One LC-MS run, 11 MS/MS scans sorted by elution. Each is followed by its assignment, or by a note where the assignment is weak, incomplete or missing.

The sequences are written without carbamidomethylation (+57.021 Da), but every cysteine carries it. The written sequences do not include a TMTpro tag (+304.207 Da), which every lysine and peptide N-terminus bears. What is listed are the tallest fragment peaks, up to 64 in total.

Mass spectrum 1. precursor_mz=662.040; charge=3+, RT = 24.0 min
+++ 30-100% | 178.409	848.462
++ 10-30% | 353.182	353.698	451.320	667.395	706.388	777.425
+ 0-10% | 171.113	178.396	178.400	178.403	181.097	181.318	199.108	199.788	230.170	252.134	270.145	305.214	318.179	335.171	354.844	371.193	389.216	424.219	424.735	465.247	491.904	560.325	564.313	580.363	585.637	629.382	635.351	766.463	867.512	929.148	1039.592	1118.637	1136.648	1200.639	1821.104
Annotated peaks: int(VA) (171.113), int(PT-H2O) (181.097), int(PT) (199.108), int(APT-H2O) (252.134), int(APT) (270.145), intact tag (305.214), int(PTAT) (371.193), y1+ (451.320), b1+ (465.247), b2+ (564.313), y2+ (580.363), b3+ (635.351), y3+ (667.395), b4+ (706.388), y4+ (766.463), b5+ (777.425), b6+ (848.462), y5+ (867.512), y7+ (1039.592), y8-H2O+ (1118.637), y8+ (1136.648), b10-H2O+ (1200.639)
Peptide: CVAAAAPTATVSEK
Chance of being right: 99%

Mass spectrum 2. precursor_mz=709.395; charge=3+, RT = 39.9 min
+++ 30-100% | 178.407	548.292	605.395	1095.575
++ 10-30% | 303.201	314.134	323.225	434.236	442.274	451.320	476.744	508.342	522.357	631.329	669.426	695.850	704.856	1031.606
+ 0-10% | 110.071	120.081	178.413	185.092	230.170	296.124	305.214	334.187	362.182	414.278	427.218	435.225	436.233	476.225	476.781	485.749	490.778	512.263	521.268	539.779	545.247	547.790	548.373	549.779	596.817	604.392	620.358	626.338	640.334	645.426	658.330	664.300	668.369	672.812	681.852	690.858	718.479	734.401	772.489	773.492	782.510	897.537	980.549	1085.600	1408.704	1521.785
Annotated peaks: immonium H (110.071), int(PS) (185.092), int(PSE-H2O) (296.124), y3++ (303.201), intact tag (305.214), int(PSE) (314.134), int(PSEL) (427.218), b5++ (434.236), y1+ (451.320), b6++ (490.778), y2+ (508.342), b7-NH3++ (539.779), b7++ (548.292), b8++ (596.817), y3+ (605.395), b9-H2O++ (631.329), b9++ (640.334), b10-H2O++ (695.850), b10++ (704.856), y4+ (718.479), b6+ (980.549), y7+ (1031.606), b7+ (1095.575), b10+ (1408.704), b11+ (1521.785)
Peptide: QLHN(-17.03)SLDPSELPGK
Chance of being right: 45%
Close rivals: Q(-17.03)LHNSLDPSELPGK, 25%; none of these, 30%
Too few site-determining ions to place the modification firmly.

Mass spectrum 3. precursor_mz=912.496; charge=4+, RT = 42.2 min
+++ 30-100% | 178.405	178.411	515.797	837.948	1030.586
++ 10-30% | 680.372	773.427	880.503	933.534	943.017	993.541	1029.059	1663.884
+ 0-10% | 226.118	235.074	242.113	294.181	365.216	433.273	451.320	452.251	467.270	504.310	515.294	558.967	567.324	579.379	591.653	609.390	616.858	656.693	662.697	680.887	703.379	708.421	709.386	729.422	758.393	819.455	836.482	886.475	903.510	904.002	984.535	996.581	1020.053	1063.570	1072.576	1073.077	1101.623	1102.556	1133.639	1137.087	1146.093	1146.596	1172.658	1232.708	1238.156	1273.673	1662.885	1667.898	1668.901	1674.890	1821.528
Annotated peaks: int(PQ) (226.118), int(SM(+15.99)) (235.074), b1+ (433.273), y1+ (451.320), y5++ (467.270), b2+ (504.310), y6++ (515.797), b8++ (567.324), y2+ (579.379), b9++ (616.858), b10++ (680.887), y3+ (708.421), b4+ (729.422), b12++ (773.427), y4-NH3+ (819.455), y4+ (836.482), b13++ (837.948), b14++ (886.475), y5+ (933.534), b15++ (943.017), b16-H2O++ (984.535), b16++ (993.541), b7+ (996.581), b17-H2O++ (1020.053), b17++ (1029.059), y6+ (1030.586), b18-H2O++ (1063.570), b18++ (1072.576), b18++ isotope (1073.077), y7+ (1101.623), b8+ (1133.639), b19-H2O++ (1137.087), b19++ (1146.093), b19++ isotope (1146.596), y8+ (1172.658), b9+ (1232.708), b21++ (1238.156), b22++ (1273.673), b13+ (1674.890)
Peptide: QAPQPAVHVQGQEPLTASM(+15.99)LAAAPPQEQK
Chance of being right: 99%

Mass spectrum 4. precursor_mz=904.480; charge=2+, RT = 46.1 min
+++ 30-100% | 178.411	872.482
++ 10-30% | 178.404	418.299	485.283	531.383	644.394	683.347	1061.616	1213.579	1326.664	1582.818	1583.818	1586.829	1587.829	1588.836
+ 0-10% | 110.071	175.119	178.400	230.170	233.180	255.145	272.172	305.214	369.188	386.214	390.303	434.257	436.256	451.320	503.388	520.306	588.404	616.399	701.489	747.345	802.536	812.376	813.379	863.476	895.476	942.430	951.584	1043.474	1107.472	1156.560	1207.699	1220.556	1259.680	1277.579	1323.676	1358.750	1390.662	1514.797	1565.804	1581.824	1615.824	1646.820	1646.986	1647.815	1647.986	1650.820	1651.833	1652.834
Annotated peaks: y1+ (175.119), y2-NH3+ (255.145), y2+ (272.172), intact tag (305.214), y3-NH3+ (369.188), y3+ (386.214), a1+ (390.303), b1+ (418.299), y4+ (485.283), a2+ (503.388), b2+ (531.383), b3+ (588.404), y6-CH4SO+ (683.347), b4+ (701.489), y6+ (747.345), b5+ (802.536), prec-CH4SO++ (872.482), prec-H2O++ (895.476), y9-CH4SO+ (942.430), y10-CH4SO+ (1043.474), b8+ (1061.616), y10+ (1107.472), y11-CH4SO+ (1156.560), y12-CH4SO+ (1213.579), y11+ (1220.556), b10-CH4SO+ (1259.680), y12+ (1277.579), b10+ (1323.676), y13-CH4SO+ (1326.664), b11-CH4SO+ (1358.750), y13+ (1390.662), b13-H2O+ (1615.824)
Peptide: LIGLTSGDM(+15.99)DVNPR
Chance of being right: 99%

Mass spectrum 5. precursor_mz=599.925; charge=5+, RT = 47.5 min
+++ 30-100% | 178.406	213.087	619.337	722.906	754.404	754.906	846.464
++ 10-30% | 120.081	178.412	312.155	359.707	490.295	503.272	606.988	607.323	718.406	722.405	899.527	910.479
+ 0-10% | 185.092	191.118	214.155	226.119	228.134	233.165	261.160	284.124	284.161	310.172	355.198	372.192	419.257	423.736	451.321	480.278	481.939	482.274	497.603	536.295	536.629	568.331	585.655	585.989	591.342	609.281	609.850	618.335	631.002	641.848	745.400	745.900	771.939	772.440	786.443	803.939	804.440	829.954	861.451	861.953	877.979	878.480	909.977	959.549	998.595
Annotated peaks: immonium F (120.081), int(PD-CO) (185.092), int(PD) (213.087), int(PQ) (226.119), int(VQ) (228.134), int(IF-CO) (233.165), int(IF) (261.160), int(APD) (284.124), int(PDV) (312.155), b2+ (419.257), y1+ (451.321), b3+ (490.295), y10+++ (503.272), y11+++ (536.295), y11+++ isotope (536.629), y7++ (568.331), a4+ (591.342), y13+++ (606.988), y13+++ isotope (607.323), int(PQM(+15.99)HV) (609.281), y8-CH4SO++ (609.850), b4+ (619.337), y8++ (641.848), b5+ (718.406), y10-CH4SO++ (722.405), y10-CH4SO++ isotope (722.906), y10-H2O++ (745.400), y10-H2O++ isotope (745.900), y10++ (754.404), y10++ isotope (754.906), y11-CH4SO++ (771.939), y11-CH4SO++ isotope (772.440), y4+ (786.443), y11++ (803.939), y11++ isotope (804.440), b6+ (846.464), y12++ (861.451), y12++ isotope (861.953), y13-CH4SO++ (877.979), y13-CH4SO++ isotope (878.480), y5+ (899.527), y13++ (909.977), y13++ isotope (910.479), b7+ (959.549), y6+ (998.595)
Peptide: GGAEVQIFAPDVPQM(+15.99)HVID(-18.01)HTK
Chance of being right: 45%
Close rivals: GGAEVQIFAPDVPQM(+15.99)HVIDHT(-18.01)K, 40%; none of these, 15%
Too few site-determining ions to place the modification firmly.

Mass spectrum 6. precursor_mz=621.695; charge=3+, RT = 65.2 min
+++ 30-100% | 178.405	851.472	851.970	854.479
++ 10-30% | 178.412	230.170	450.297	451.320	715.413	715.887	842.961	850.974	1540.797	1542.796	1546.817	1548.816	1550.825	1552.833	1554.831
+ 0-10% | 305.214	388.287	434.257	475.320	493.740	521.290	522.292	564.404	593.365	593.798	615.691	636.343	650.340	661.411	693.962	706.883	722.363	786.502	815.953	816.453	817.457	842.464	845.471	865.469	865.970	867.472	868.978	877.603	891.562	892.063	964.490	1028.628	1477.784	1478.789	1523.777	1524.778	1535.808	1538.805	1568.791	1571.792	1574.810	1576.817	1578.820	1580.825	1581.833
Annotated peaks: nothing assigned
Peptide: no confident match

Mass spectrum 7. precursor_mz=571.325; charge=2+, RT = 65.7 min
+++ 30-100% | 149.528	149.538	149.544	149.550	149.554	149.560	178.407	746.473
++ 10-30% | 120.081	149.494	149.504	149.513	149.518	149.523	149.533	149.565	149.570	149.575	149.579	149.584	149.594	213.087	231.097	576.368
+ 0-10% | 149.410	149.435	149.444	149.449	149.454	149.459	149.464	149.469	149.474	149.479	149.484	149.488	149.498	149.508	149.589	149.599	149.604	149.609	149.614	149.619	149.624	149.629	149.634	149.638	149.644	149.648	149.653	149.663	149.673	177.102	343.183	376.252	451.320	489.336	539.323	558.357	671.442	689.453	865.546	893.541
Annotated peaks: immonium F (120.081), y2-H2O+ (231.097), b1+ (376.252), b2+ (489.336), b3-H2O+ (558.357), b3+ (576.368), b4-H2O+ (671.442), b4+ (689.453), b5+ (746.473), a6+ (865.546), b6+ (893.541)
Peptide: ALSIGFET
Chance of being right: 70%
Close rivals: none of these, 30%

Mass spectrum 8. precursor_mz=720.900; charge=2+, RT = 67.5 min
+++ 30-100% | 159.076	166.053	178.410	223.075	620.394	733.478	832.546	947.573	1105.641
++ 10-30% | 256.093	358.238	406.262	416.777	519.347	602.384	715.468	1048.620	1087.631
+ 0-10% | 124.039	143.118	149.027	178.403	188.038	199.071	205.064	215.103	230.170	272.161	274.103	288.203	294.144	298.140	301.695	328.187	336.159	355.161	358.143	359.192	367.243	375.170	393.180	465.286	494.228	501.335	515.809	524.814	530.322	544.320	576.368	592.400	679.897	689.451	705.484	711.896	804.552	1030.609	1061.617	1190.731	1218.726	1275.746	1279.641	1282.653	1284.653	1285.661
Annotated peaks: y2-CH4SO+ (159.076), y1+ (166.053), y2-H2O+ (205.064), int(VD) (215.103), y2+ (223.075), int(DTG-H2O) (256.093), y3-CH4SO+ (272.161), int(DTG) (274.103), int(IVD) (328.187), y3+ (336.159), y4-H2O+ (375.170), y4+ (393.180), b1+ (406.262), y5+ (494.228), b2-H2O+ (501.335), b2+ (519.347), a3+ (592.400), b3-H2O+ (602.384), b3+ (620.394), a4+ (705.484), prec-H2O++ (711.896), b4-H2O+ (715.468), b4+ (733.478), a5+ (804.552), b5+ (832.546), b6+ (947.573), b7-H2O+ (1030.609), b7+ (1048.620), b8-H2O+ (1087.631), b8+ (1105.641), a9+ (1190.731), b9+ (1218.726), b10+ (1275.746)
Peptide: TLTIVDTGIGM(+15.99)
Chance of being right: 50%
Close rivals: TLTLVDTGIGM(+15.99), 50%
These differ only by I and L, which have the same mass.

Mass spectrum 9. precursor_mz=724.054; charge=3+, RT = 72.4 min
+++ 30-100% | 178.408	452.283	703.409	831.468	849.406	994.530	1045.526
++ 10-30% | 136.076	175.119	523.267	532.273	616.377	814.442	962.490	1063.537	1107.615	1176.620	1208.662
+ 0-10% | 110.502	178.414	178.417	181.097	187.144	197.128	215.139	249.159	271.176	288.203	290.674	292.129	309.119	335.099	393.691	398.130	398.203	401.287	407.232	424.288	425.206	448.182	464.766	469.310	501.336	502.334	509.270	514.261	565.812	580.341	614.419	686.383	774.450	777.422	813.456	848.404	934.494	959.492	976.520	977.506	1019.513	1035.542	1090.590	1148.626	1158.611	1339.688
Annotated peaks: immonium Y (136.076), y1+ (175.119), int(LT-CO) (187.144), int(LT-H2O) (197.128), int(LT) (215.139), y2-NH3+ (271.176), y2+ (288.203), int(YQ) (292.129), int(QDGD(-18.01)) (398.130), y3+ (401.287), y7-H2O++ (407.232), a1+ (424.288), b1+ (452.283), y4+ (502.334), b2+ (580.341), y5+ (616.377), y6-NH3+ (686.383), y6+ (703.409), y7-H2O+ (813.456), y7-NH3+ (814.442), y7+ (831.468), b5+ (849.406), a6+ (934.494), b6+ (962.490), y8-H2O+ (976.520), y8-NH3+ (977.506), y8+ (994.530), a7+ (1035.542), b7-H2O+ (1045.526), b7+ (1063.537), y9-NH3+ (1090.590), y9+ (1107.615), a8+ (1148.626), b8-H2O+ (1158.611), b8+ (1176.620), y10+ (1208.662), b9+ (1339.688)
Peptide: FQDGD(-18.01)LTLYQSNTILR
Chance of being right: 45%
Close rivals: FQD(-18.01)GDLTLYQSNTILR, 45%
Too few site-determining ions to place the modification firmly.

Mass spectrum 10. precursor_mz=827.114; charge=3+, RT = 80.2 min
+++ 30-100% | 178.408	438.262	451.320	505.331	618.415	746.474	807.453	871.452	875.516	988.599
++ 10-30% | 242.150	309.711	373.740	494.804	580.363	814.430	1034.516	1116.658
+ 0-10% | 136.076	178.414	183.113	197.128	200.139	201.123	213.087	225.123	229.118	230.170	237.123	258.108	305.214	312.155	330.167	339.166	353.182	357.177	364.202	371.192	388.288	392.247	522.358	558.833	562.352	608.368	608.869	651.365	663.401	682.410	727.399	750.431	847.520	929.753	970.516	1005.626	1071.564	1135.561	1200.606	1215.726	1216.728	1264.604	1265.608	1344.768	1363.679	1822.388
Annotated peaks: immonium Y (136.076), int(VE-CO) (201.123), int(VE) (229.118), int(LQ) (242.150), int(QE) (258.108), intact tag (305.214), int(VET-H2O) (312.155), int(VET) (330.167), int(QVE-H2O) (339.166), int(LQE-H2O) (353.182), int(QVE) (357.177), y3++ (364.202), int(LQE) (371.192), b1+ (392.247), y1+ (451.320), b2+ (505.331), y2-H2O+ (562.352), y2+ (580.363), b3+ (618.415), y3-CH4SO+ (663.401), y3+ (727.399), b4+ (746.474), y4-CH4SO+ (750.431), y5-CH4SO+ (807.453), y4+ (814.430), a5+ (847.520), y5+ (871.452), b5+ (875.516), y6-CH4SO+ (970.516), b6+ (988.599), y6+ (1034.516), y7-CH4SO+ (1071.564), b7+ (1116.658), y7+ (1135.561), y8-CH4SO+ (1200.606), b8+ (1215.726), b8+ isotope (1216.728), y8+ (1264.604), b9+ (1344.768), y9+ (1363.679)
Peptide: SILQELQVETYGSM(+15.99)EK
Chance of being right: 99%

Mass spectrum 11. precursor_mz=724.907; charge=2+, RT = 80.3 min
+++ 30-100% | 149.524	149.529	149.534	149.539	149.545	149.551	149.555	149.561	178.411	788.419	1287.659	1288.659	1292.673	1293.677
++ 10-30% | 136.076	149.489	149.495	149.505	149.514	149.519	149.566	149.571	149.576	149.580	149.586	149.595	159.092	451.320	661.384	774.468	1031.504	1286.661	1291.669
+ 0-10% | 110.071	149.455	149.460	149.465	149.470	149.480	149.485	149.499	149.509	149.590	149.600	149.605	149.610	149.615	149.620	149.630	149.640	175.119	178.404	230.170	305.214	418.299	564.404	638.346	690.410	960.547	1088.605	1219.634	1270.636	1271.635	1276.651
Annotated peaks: immonium W (159.092), y1+ (175.119), intact tag (305.214), b1+ (418.299), b3+ (661.384), b4+ (774.468), y5+ (788.419), b5+ (960.547), y7+ (1031.504), b6+ (1088.605)
Peptide: IQDLWQWR
Chance of being right: 65%
Close rivals: none of these, 35%

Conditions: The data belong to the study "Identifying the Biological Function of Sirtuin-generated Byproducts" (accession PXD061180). This one is from Homo sapiens. HCT116 NP-40 lysates treated 30 min with 1 mM metabolite or water, heated 48-58 °C, soluble fraction pooled, SP3 trypsin/LysC digestion, TMTpro labelling, basic RP fractionation (12 fractions), nanoLC-MS/MS on Orbitrap Fusion Lumos, HCD MS2. Sample details: strain: HCT116; material: cell lysate; extract: soluble fraction after 48-58 °C heat gradient; multiplexed treatments: water control, O-acetyl-ADP-ribose, ADP-ribose, nicotinamide, NAD, AMP (1 mM each). Proteolysis was carried out with trypsin. Measured on Orbitrap Fusion Lumos (HCD).